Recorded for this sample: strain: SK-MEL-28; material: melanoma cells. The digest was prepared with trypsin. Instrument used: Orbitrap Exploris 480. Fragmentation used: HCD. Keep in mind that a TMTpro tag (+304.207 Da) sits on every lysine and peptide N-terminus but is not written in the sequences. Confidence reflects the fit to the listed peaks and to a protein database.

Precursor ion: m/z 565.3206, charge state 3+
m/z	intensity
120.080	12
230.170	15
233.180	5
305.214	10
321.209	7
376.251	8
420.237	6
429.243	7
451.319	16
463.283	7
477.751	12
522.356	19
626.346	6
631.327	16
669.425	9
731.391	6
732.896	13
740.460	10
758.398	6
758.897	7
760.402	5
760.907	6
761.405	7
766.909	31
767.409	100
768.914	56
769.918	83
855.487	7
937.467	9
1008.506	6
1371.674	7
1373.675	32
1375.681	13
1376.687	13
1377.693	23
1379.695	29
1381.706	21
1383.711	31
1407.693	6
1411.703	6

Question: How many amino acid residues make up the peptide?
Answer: 10 amino acid residues.

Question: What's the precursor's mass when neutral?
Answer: Evaluating 3 × (m/z − 1.00728) gives 1692.940 Da.

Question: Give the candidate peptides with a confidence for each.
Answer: {"ASYGRDAFAK": "high"}

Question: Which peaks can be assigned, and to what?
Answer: imm(F) at 120.080, tag ion at 305.214, b1 at 376.251, b5^2 at 420.237, y1 at 451.319, b2 at 463.283, b6^2 at 477.751, y2 at 522.356, b3 at 626.346, y3 at 669.425, y4 at 740.460, y5 at 855.487, b6-NH3 at 937.467, b7-NH3 at 1008.506

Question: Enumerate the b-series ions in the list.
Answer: b1, b2, b3, b5 and b6.

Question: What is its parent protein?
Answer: Unconventional myosin-Id (MYO1D, O94832), residues 336 to 345.

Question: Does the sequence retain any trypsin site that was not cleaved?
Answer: 1, located after R5.